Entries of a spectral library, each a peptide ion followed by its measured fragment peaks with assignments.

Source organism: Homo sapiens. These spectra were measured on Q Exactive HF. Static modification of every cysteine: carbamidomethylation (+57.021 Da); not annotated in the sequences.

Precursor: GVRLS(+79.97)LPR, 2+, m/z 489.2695
102.06 2
112.09 3 R-NH3 immonium
113.43 2
115.09 2
118.46 2
119.08 2
120.08 3
129.10 11 a2
152.06 2
154.42 2
157.10 2 b2
175.12 7 y1
181.84 2
183.15 2 int(LP-CO)
211.14 3 int(LP)
255.15 4 y2-NH3
272.17 5 y2
302.52 2
307.31 2
313.20 2 b3
352.81 2
385.26 2 y3
409.66 2
418.99 7
422.76 6
431.77 4
440.28 100 prec-H3PO4++
449.28 17
454.28 3 y4-H3PO4
473.77 2
495.30 4 b5-H3PO4
567.36 6 y5-H3PO4
580.40 3
608.39 10 b6-H3PO4
628.07 2
706.44 5
723.46 3
894.69 2
Estimated probability: 99%